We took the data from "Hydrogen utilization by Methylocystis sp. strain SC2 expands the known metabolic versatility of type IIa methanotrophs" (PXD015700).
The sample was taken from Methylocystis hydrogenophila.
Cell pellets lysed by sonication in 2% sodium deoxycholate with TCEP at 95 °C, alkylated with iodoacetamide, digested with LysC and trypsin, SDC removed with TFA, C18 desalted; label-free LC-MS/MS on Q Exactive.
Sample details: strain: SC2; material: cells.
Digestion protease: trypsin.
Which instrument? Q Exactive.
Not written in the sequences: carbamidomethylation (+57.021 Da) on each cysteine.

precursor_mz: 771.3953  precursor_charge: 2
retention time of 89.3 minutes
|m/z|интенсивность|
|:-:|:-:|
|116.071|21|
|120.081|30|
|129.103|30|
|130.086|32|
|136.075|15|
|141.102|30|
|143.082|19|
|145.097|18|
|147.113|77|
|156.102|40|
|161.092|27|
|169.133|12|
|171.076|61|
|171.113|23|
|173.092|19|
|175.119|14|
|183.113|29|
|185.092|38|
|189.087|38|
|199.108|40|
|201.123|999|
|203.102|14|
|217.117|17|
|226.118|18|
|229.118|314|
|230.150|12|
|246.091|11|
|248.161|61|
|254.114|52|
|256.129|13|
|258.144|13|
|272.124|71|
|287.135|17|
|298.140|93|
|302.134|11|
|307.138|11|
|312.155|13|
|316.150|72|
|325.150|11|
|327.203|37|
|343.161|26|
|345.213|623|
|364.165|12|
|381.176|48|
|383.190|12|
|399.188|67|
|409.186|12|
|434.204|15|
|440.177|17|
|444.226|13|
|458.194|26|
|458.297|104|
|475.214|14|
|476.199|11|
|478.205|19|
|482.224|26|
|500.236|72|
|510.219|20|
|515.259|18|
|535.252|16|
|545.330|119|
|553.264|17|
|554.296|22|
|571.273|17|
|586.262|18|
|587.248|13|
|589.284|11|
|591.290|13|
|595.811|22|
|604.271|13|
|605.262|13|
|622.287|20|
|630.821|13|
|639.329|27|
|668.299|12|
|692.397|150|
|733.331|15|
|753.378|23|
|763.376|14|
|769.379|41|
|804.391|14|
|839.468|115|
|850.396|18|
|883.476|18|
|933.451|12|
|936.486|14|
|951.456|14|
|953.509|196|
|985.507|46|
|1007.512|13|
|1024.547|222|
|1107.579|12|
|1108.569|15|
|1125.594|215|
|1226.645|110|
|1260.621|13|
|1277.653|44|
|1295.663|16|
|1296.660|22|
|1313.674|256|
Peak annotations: a2 201.12, y3 345.21, b2 229.12, y12 1313.67, y9 1024.55, y10 1125.59, y8 953.51, y6 692.40, y5 545.33, y7 839.47, y11 1226.65, y4 458.30, b3-H2O 298.14, y1 147.11, b3 316.15, b5-H2O 500.24, b4-H2O 399.19, ST-H2O internal 171.08, y2 248.16, PT internal 199.11, TT-H2O internal 185.09, ST internal 189.09, y3-H2O 327.20, y1-NH3 130.09, imm F 120.08, y1-H2O 129.10, ST-CO internal 161.09, PT-CO internal 171.11, y10-H2O²⁺ 554.30, y12-H2O isotope 1296.66, TA internal 173.09, b8 850.40, TA-CO internal 145.10, b6-H2O 571.27, TAN internal 287.14, y12-H2O 1295.66, TANF internal 434.20, y10-NH3 1108.57, TT internal 203.10, y8-NH3 936.49, y9-NH3 1007.51, NFF internal 409.19, y10-H2O 1107.58, y2-H2O 230.15, b6 589.28
Putative peptide: N[Deamidated]ISTTANFFSLPTK
Estimated confidence: secure
Close rivals: none in contention
Precursor error: -0.8 ppm; Intensity explained: 80%; Cleavages seen: 12 of 13; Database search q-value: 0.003; Neutral mass: 1540.776 Da; Residues the ladder does not order: N1-I2